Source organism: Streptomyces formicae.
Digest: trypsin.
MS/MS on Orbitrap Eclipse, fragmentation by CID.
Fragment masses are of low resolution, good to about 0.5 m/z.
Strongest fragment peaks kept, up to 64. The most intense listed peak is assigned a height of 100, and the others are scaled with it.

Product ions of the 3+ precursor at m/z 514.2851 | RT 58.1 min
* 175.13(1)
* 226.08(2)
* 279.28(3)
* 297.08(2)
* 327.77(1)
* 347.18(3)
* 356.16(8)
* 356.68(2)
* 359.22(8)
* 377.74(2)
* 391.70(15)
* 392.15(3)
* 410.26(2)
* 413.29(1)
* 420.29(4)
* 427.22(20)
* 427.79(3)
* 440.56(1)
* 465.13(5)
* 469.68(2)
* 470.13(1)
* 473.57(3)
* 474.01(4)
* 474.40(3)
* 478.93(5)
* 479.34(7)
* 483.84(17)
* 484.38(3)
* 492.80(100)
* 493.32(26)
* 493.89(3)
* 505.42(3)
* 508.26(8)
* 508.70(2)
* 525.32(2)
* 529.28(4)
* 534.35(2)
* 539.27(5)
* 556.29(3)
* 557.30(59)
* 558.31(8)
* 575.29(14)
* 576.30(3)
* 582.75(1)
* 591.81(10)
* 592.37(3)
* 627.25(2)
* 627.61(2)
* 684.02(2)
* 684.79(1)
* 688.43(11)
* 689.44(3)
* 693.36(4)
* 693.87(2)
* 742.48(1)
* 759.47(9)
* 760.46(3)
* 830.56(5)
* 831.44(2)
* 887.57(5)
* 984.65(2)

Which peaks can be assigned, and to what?
mz,ion
175.13,y1
359.22,y3
474.40,y4
575.29,y5
688.43,y6
759.47,y7
830.56,y8
887.57,y9
984.65,y10
492.80,y10^2+
420.29,b1
557.30,b2
356.16,b4^2+
391.70,b5^2+
427.22,b6^2+
534.35,b8^2+
591.81,b9^2+
684.02,b11^2+
539.27,b2-H2O
693.36,b4-H2O
529.28,a2
483.84,b7^2+ or y10-H2O^2+
508.26,precursor-H2O^3+
576.30,y5 isotope
689.44,y6 isotope
760.46,y7 isotope
831.44,y8 isotope

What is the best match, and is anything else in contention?
1) (+304.21)-DHPGAALTDALR (confidence 99%)

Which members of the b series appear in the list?
b1, b2, b4, b5, b6, b8, b9 and b11.

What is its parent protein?
Monooxygenase (KY5_6676, A0A291QJQ1), residues 531 to 542.

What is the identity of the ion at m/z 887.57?
m/z 887.57 is assigned as y9, that is, the last 9 residues (GAALTDALR), charge 1+.

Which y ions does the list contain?
y1, y3, y4, y5, y6, y7, y8, y9 and y10.